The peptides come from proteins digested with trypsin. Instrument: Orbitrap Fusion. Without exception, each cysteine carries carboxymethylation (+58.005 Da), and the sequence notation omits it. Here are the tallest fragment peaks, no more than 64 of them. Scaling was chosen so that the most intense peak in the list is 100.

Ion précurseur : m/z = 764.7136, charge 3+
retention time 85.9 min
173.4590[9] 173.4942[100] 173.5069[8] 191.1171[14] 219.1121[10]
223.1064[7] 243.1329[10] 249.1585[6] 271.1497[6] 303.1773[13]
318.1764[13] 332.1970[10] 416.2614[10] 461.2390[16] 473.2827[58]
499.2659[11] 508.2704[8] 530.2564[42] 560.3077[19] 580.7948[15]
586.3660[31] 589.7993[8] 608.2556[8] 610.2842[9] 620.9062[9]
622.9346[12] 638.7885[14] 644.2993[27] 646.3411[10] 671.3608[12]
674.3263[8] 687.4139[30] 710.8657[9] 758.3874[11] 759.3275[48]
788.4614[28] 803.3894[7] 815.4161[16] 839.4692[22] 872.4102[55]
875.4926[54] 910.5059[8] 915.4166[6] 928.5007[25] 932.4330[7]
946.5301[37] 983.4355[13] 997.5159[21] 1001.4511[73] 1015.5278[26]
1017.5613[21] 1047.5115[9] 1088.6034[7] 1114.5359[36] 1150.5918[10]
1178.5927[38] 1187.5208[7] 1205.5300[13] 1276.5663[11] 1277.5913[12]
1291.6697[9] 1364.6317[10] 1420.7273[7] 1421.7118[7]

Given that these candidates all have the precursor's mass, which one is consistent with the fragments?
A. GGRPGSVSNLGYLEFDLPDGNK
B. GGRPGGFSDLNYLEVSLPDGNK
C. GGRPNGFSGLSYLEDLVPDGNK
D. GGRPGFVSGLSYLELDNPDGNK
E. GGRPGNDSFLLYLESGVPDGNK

D, sequence GGRPGFVSGLSYLELDNPDGNK. Matching the b and y ions to the spectrum gives 3 for A, 3 for B, 3 for C, 22 for D and 6 for E.

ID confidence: very high
Fragment ions: y9 = 1001.4511 | y8 = 872.4102 | y7 = 759.3275 | y5 = 530.2564 | b12 = 1178.5927 | y10 = 1114.5359 | y6 = 644.2993 | b11 = 1015.5278 | b10 = 928.5007 | b11-H2O = 997.5159 | b9 = 815.4161 | b12-H2O²⁺ = 580.7948 | y9-H2O = 983.4355 | y3 = 318.1764 | y11 = 1277.5913 | b7 = 671.3608 | b8 = 758.3874 | b11-H2O²⁺ = 499.2659 | b13²⁺ = 646.3411 | y12 = 1364.6317 | int. LE = 243.1329 | a12 = 1150.5918 | b14²⁺ = 710.8657 | b13 = 1291.6697 | b12²⁺ = 589.7993 | b11²⁺ = 508.2704 | b14 = 1420.7273 | b3 = 271.1497
Another precursor seems to contribute: AFLEVNEEGSEAAASTTIGIAGR [z=3] - b2 = 219.1121 | y3 = 303.1773 | b3 = 332.1970 | y4 = 416.2614 | b4 = 461.2390 | y5 = 473.2827 | b5 = 560.3077 | y6 = 586.3660 | y7 = 687.4139 | y8 = 788.4614 | b7 = 803.3894 | y9 = 875.4926 | b8 = 932.4330 | y10 = 946.5301 | y11 = 1017.5613 | y12 = 1088.6034 | b11 = 1205.5300 | b12 = 1276.5663